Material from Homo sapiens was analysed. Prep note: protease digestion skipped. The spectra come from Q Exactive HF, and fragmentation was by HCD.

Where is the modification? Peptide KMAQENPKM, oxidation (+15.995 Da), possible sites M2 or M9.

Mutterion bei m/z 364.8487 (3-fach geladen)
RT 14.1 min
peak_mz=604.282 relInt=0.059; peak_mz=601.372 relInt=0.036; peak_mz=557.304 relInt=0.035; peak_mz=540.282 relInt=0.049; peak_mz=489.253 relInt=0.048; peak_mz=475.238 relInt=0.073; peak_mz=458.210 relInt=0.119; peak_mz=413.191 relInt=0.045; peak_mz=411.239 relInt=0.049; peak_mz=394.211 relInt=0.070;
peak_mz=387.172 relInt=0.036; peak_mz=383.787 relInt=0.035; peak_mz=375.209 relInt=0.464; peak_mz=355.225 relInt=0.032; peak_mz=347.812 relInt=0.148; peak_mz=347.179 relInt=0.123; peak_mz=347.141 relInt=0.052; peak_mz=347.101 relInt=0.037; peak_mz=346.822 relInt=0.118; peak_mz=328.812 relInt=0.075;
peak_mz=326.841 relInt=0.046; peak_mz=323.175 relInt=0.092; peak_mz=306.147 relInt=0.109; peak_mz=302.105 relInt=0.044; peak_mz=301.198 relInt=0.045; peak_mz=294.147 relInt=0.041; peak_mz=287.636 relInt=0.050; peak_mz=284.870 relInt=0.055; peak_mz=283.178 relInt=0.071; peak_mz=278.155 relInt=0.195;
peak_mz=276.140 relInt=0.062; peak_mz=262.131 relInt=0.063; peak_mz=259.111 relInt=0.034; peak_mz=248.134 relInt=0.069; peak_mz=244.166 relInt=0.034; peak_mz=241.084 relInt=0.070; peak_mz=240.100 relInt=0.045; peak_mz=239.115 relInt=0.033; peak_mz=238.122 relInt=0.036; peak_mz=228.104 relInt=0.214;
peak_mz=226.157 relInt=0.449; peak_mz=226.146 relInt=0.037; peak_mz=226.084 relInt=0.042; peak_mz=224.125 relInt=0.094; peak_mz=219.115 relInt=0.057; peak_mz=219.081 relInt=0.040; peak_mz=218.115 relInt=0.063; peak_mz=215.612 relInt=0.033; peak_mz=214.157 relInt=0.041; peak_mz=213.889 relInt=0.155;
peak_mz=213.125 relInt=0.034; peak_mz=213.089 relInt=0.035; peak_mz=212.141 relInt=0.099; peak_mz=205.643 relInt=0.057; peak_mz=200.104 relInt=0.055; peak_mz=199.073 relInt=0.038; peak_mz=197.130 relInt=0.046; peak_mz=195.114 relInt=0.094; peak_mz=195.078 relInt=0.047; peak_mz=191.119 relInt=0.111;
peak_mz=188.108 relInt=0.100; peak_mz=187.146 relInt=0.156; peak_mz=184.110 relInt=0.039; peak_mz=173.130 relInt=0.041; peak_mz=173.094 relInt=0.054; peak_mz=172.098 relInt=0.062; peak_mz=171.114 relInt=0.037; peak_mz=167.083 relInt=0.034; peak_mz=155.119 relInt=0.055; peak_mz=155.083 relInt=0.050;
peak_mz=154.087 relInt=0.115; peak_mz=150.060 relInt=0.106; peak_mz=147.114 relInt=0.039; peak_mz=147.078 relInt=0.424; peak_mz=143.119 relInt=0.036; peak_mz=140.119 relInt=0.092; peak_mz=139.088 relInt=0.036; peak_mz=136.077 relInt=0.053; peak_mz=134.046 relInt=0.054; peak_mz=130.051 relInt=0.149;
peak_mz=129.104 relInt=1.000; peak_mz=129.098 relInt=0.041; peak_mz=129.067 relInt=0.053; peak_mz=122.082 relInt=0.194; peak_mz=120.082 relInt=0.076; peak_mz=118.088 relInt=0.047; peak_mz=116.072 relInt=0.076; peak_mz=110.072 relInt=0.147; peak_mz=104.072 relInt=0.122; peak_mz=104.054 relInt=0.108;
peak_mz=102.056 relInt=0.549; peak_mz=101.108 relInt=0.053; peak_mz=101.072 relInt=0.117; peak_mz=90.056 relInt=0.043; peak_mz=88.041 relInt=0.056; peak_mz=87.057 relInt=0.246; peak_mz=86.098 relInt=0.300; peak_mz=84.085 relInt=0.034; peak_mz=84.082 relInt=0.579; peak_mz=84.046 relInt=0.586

Fits M2, not M9: y2 at 278.155, b3 at 347.179 and y3 at 375.209. The modification lies on M2, hence KM[Oxidation]AQENPKM.

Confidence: 99%
Assignments:
84.046 → immonium E-H2O
84.082 → immonium K-NH3
87.057 → immonium N
101.072 → immonium Q
101.108 → a1
102.056 → immonium E
104.054 → immonium M
150.060 → y1
188.108 → y3²⁺
212.141 → b2-CH4SO
238.122 → b4²⁺
259.111 → b2-NH3
276.140 → b2
278.155 → y2
283.178 → b3-CH4SO
347.179 → b3
375.209 → y3
411.239 → b4-CH4SO
458.210 → b4-NH3
475.238 → b4
489.253 → y4
540.282 → b5-CH4SO
604.282 → b5